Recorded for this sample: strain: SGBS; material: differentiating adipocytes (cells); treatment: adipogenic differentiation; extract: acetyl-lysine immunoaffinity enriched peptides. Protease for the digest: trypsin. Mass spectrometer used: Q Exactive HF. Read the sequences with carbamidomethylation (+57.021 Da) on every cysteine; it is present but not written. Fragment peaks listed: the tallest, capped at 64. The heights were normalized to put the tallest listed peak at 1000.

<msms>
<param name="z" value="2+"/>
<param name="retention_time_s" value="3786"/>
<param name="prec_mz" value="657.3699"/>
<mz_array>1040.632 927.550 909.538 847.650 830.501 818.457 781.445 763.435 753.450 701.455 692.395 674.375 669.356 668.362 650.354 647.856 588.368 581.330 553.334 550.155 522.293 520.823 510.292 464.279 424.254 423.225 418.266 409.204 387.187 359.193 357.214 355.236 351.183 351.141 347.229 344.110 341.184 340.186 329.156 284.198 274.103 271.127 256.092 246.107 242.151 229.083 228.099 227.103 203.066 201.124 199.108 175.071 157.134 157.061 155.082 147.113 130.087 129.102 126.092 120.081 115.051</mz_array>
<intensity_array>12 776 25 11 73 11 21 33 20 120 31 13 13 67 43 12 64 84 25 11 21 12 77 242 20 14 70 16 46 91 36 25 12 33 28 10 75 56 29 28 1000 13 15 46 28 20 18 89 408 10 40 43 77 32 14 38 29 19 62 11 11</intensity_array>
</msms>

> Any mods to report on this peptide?
Yes. Mods: acetylation on K8.

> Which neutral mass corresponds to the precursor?
1312.725 Da, where the mass equals 2 times (m/z − 1.00728).

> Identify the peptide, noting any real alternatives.
SDAIPELK[Acetyl]ASIK
Reliability: very strong

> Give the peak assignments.
y1 at 147.113 | y3 at 347.229 | y4 at 418.266 | y5 at 588.368 | y6 at 701.455 | y7 at 830.501 | y8 at 927.550 | y8++ at 464.279 | y9 at 1040.632 | y9++ at 520.823 | b2 at 203.066 | b3 at 274.103 | b4 at 387.187 | y1-H2O at 129.102 | y1-NH3 at 130.087 | y8-H2O at 909.538 | b3-H2O at 256.092 | a2 at 175.071 | a3 at 246.107 | a4 at 359.193 | internal PE-CO at 199.108 | internal SI at 201.124 | internal PE at 227.103 | internal K[Acetyl]A at 242.151 | internal LK[Acetyl] at 284.198 | internal IPE at 340.186 | internal LK[Acetyl]A at 355.236 | internal PELK[Acetyl] at 510.292 | internal PELK[Acetyl]A at 581.330 | internal PELK[Acetyl]AS at 668.362 | immonium K(ac)-NH3 at 126.092

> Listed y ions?
y1, y3, y4, y5, y6, y7, y8 and y9.